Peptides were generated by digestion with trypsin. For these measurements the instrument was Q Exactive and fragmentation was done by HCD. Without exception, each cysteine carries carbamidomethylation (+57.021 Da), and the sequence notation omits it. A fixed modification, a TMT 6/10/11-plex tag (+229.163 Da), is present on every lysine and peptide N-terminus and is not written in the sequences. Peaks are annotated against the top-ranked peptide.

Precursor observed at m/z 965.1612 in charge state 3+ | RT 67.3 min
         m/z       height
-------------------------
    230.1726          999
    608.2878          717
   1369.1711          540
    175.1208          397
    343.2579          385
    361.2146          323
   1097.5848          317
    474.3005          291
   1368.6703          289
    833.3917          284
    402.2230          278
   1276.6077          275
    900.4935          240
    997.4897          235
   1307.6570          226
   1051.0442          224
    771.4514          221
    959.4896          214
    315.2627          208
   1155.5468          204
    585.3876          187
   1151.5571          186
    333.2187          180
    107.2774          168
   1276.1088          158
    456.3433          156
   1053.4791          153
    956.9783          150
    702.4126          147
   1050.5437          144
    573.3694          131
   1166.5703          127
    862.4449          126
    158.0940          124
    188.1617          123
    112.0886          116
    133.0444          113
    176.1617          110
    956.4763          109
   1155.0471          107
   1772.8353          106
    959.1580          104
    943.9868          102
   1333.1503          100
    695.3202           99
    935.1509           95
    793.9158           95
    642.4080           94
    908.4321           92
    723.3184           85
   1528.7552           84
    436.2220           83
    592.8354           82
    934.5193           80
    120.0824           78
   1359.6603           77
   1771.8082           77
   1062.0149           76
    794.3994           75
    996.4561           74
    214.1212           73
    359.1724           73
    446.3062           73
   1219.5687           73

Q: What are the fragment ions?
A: 112.09 R-NH3 immonium; 133.04 C(cam) immonium; 158.09 y1-NH3; 175.12 y1; 214.12 internal GVG; 230.17 tag ion; 315.26 a1; 343.26 b1; 436.22 y4; 456.34 b2; 585.39 b3; 592.84 b8^2; 642.41 b4; 695.32 y6; 771.45 b5; 793.92 b11^2; 794.40 y7; 900.49 b6; 908.43 y8; 943.99 b15^2; 959.16 prec-H2O^3; 959.49 prec-NH3^3; 997.49 y18^2; 1050.54 b17^2; 1051.04 b17^2 13C; 1062.01 y19^2; 1151.56 y11; 1155.05 y21^2; 1155.55 y21^2 13C; 1219.57 y22^2; 1276.11 y23^2; 1276.61 y23^2 13C; 1307.66 y13

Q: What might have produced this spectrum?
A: LLEGEEQRLCEGVGSVNVCVSSSR (prob. 99%)